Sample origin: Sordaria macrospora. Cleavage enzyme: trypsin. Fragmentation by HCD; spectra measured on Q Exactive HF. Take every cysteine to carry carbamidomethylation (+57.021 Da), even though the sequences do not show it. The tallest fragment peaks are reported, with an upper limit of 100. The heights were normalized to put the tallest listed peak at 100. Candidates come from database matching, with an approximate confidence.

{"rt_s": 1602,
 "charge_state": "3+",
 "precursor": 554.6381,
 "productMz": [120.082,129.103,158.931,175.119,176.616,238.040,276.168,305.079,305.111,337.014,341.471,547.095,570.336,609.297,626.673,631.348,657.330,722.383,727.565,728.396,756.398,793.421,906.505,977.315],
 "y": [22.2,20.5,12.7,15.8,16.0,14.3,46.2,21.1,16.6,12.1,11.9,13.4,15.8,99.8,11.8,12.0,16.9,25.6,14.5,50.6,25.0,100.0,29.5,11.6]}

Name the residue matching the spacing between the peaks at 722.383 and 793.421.
Here the gap is 71.038, a match for alanine (A) with its residue mass of 71.037.

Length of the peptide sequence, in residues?
Its length is 14 residues.

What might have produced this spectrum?
KREENVIAIGFETR (0.99)

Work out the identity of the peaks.
175.119,y1
276.168,y2
609.297,y5
722.383,y6
793.421,y7
906.505,y8
657.330,b5
756.398,b6
120.082,imm. F